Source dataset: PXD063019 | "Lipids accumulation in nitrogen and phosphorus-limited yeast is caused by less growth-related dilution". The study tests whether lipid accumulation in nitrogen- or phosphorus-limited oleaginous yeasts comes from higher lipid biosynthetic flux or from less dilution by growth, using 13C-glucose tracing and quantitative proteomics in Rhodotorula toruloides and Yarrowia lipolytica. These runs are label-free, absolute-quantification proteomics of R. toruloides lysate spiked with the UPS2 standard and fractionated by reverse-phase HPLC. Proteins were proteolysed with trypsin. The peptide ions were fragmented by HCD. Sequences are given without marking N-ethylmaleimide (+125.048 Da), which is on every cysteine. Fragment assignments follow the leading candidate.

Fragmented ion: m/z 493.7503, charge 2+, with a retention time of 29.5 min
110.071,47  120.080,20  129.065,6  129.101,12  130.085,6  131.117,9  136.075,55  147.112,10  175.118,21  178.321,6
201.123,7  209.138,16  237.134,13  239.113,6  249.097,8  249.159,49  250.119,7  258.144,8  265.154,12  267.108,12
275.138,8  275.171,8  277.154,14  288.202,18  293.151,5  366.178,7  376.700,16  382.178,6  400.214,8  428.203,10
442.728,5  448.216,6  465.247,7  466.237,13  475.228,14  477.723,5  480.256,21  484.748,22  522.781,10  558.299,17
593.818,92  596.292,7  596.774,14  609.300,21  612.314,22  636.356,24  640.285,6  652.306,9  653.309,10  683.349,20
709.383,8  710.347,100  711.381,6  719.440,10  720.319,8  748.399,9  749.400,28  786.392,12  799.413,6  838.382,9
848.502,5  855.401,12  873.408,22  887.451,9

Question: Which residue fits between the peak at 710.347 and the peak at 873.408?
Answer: The spacing of 163.061 matches tyrosine (Y), whose residue mass is 163.063.

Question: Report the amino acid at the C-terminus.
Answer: The residue is arginine (R).

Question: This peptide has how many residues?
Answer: Number of residues: 8.

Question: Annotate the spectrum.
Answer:
710.347: y_6
136.075: Y immonium
249.159: a_2
484.748: prec-H2O(2+)
873.408: y_7
175.118: y_1
609.300: y_5
480.256: y_4
277.154: b_2
855.401: y_7-H2O
428.203: y_7-H2O(2+)

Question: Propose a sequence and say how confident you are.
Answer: LYTEAAYR (confidence 98%)

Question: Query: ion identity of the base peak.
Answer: m/z 710.347 is due to y_6, that is, the last 6 residues (TEAAYR), charge 1+.

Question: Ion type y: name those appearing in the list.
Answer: y1, y4, y5, y6 and y7.